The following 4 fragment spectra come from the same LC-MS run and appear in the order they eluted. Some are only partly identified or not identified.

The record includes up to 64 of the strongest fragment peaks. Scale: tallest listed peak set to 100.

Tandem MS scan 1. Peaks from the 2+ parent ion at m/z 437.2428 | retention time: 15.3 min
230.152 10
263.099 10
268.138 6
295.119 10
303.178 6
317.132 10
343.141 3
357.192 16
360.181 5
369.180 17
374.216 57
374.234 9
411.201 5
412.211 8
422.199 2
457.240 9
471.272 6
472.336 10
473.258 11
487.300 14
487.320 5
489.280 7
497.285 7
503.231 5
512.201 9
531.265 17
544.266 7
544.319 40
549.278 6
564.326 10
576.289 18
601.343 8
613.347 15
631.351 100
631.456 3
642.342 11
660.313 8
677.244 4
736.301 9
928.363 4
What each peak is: 303.18 -> y2, 374.22 -> y3, 487.30 -> y4, 544.32 -> y5, 631.35 -> y6, 357.19 -> y3-NH3, 613.35 -> y6-H2O, 369.18 -> b4-H2O
Candidate peptides:
  ELSGIAQR [95%]
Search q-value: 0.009

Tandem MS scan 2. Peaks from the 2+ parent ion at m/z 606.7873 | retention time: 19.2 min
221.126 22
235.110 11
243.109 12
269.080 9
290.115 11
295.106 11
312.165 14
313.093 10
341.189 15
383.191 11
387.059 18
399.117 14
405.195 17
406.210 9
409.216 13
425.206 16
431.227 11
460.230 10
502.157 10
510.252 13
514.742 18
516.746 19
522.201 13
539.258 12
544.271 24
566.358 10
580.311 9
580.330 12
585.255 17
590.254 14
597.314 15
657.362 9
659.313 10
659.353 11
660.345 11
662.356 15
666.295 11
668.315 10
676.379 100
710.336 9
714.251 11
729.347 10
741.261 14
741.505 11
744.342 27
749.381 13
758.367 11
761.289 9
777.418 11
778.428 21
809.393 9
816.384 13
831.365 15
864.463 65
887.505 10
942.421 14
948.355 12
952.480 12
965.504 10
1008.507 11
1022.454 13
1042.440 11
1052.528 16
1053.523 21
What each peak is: 409.22 -> y3, 676.38 -> y6, 777.42 -> y7, 864.46 -> y8, 965.50 -> y9, 1052.53 -> y10, 659.35 -> y6-NH3, 431.23 -> PAVY internal, 1053.52 -> y10 iso1
Candidate peptides:
  C[+57.0215]STSTPAVYAR [98%]
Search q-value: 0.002

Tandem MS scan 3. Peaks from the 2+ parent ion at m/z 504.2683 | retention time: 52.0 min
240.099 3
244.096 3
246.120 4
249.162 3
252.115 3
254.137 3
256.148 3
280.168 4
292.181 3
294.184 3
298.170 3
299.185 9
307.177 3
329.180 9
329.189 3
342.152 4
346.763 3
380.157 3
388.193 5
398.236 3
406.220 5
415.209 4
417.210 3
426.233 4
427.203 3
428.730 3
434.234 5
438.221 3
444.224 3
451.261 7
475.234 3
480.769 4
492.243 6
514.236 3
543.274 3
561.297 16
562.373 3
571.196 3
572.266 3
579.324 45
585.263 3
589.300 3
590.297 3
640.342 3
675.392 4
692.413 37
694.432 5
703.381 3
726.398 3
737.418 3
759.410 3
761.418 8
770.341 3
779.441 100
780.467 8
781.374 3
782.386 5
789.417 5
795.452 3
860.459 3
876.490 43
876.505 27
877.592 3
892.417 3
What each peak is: 451.26 -> y3, 579.32 -> y4, 692.41 -> y5, 779.44 -> y6, 876.49 -> y7, 434.23 -> y3-NH3, 675.39 -> y5-NH3, 761.42 -> y6-H2O, 329.18 -> SLQ internal, 426.23 -> PSLQ internal, 492.24 -> SLQY internal, 589.30 -> PSLQY internal
Candidate peptides:
  MPSLQYLR [70%]
  anything else [30%]

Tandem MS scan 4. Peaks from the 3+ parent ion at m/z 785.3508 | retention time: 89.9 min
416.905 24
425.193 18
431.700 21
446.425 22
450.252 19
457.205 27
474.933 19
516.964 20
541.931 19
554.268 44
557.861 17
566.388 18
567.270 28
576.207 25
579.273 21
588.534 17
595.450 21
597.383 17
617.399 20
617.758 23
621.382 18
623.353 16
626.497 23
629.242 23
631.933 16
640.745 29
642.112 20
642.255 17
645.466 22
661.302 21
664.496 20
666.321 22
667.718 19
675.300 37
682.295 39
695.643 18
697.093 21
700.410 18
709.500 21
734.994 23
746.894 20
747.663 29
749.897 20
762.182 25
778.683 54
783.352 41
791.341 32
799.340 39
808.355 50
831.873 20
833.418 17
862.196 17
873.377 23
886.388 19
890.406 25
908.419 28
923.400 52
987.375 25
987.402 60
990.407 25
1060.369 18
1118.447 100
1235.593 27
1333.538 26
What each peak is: 567.27 -> y5, 682.30 -> y6, 783.35 -> y7, 987.40 -> y9, 1118.45 -> y10, 1333.54 -> y12, 579.27 -> b5, 808.36 -> b7, 1235.59 -> b11, 675.30 -> b6-H2O, 890.41 -> b8-NH3, 457.21 -> NLND internal
Candidate peptides:
  TSYNLNDVLSQMGM[+15.9949]TDMFGGR as its M+1 isotope [85%]
  anything else [15%]

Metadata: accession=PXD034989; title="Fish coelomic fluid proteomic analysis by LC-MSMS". The digest was prepared with trypsin. MS/MS acquired on timsTOF Pro.